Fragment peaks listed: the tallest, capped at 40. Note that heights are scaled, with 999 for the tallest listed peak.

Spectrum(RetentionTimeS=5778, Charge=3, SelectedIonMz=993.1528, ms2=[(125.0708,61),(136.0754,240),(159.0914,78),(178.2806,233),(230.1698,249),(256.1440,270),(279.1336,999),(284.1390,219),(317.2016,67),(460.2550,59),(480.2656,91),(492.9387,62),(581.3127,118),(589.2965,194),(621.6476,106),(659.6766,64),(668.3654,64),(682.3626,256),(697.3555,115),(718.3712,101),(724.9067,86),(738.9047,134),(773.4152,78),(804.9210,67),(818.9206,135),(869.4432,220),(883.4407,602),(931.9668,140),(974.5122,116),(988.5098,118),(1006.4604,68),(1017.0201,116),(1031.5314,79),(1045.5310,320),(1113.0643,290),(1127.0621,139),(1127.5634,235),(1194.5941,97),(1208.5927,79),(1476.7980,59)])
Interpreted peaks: imm Y = 136.08, imm W = 159.09, intact tag = 230.17, internal-PW-CO = 256.14, y2 = 279.13, internal-PW = 284.14, b1 = 317.20, b2 = 480.27, b3 = 581.31, b7^2 = 682.36, b4 = 718.37, b8^2 = 738.90, b9^2 = 818.92, b10^2 = 883.44, b11^2 = 931.97, b12^2 = 988.51, b6 = 1006.46, b13^2 = 1017.02, b14^2 = 1045.53, b15^2 = 1127.06, b15^2 isotope = 1127.56, b16^2 = 1208.59, b8 = 1476.80
Rank 1: (+229.16)-SYTHC(+57.02)QK(+229.16)IC(+57.02)EPLGGYYPWPY 99%
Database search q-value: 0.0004
Source protein: Leukocyte cell-derived chemotaxin 1 (CNMD, A0A8C0NL63)
Location: 289-308
Measured neutral mass: 2976.437 Da
Specificity: one end was not made by the enzyme
Order not fixed by the main ion series: C5-Q6, P17-W18, P19-Y20

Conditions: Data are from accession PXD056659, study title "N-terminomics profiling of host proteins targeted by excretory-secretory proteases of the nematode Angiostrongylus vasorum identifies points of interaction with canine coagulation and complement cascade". Species in the dataset: Canis lupus familiaris and Angiostrongylus vasorum. The study asks which canine blood proteins are cleaved by excretory/secretory proteins (ESP, containing proteases) of the nematode Angiostrongylus vasorum. Plasma and serum from 5 healthy dogs were incubated with ESP or PBS. N-terminal peptides were enriched by TAILS with TMT10plex labelling, so each run holds all 10 samples of one material, injected in technical triplicate. Proteins were subjected to digestion with trypsin. Fragmentation by HCD; spectra measured on Orbitrap Fusion Lumos.